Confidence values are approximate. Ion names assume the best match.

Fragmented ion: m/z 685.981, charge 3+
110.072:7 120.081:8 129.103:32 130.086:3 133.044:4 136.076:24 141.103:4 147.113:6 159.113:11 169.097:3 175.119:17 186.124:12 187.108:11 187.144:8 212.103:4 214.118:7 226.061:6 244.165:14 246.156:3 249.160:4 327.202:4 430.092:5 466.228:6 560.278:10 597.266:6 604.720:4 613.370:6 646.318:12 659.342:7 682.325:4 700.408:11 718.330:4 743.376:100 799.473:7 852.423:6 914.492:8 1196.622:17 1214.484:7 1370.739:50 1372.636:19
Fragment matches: 110.07 (immonium H) | 129.10 (y1-H2O) | 130.09 (y1-NH3) | 133.04 (immonium C(cam)) | 147.11 (y1) | 159.11 (a2) | 169.10 (b2-H2O) | 187.11 (b2) | 466.23 (int(PPAEA)) | 597.27 (int(PPAEAM)) | 646.32 (y6) | 682.33 (b6) | 743.38 (y7) | 1214.48 (b11)
Call: SVVC[Carbamidomethyl]HVADEC[Carbamidomethyl]GVPPAEAMK (0.90)
Formula: C85H138N24O29S3
Calculated mass: 2054.9224 Da
Share of listed intensity explained: 44%
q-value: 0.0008
Protein match: Elongation initiation factor 2 alpha subunit, putative (Tb03.27C5.290, Q57ZM2)
Position in protein: 227-245
Taxon: Trypanosoma brucei
Residues the ladder does not order: S1-V2, V3-V6, A7-G11, P14-M18

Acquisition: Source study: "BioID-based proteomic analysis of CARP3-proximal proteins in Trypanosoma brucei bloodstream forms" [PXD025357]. The sample is from Trypanosoma brucei. Conditions of this sample: material: cells; time: bloodstream form. Proteolysis: trypsin. Which instrument? Q Exactive. Peaks come from MaxQuant's processed lists, in which most multiply charged fragments are given as 1+.